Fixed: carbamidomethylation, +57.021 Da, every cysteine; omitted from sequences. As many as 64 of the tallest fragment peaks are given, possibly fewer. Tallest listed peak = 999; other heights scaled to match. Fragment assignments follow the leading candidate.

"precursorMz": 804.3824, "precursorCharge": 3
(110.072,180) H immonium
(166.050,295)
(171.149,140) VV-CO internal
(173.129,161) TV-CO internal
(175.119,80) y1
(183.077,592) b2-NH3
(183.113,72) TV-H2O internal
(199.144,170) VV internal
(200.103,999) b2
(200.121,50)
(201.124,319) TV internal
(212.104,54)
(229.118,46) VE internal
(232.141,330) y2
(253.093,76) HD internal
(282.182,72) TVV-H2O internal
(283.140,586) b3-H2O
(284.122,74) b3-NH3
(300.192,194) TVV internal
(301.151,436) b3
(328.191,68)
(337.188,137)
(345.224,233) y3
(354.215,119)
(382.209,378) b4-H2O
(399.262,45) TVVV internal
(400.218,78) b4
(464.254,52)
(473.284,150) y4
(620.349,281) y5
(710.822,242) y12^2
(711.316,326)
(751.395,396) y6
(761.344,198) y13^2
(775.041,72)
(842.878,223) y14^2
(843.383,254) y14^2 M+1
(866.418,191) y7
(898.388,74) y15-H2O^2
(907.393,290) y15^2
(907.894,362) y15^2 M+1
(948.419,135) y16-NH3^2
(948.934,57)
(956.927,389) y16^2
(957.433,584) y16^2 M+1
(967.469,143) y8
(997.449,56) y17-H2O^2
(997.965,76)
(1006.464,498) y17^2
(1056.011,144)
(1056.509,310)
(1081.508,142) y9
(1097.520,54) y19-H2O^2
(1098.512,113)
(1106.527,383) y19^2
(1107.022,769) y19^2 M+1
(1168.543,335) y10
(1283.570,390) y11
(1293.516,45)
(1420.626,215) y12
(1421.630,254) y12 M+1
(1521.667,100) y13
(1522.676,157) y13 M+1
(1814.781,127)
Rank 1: AQTVVVEYTHDSNTDMFQIGR, probability 99%
Mods: none
Matched intensity: 86%
Protein match: E3 ubiquitin-protein ligase pellino homolog 1 (PELI1, Q96FA3)
Protein positions: 84-104
Organism: Homo sapiens

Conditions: The biological material was derived from Homo sapiens. The peptides come from proteins digested with trypsin. The data were collected using HCD fragmentation.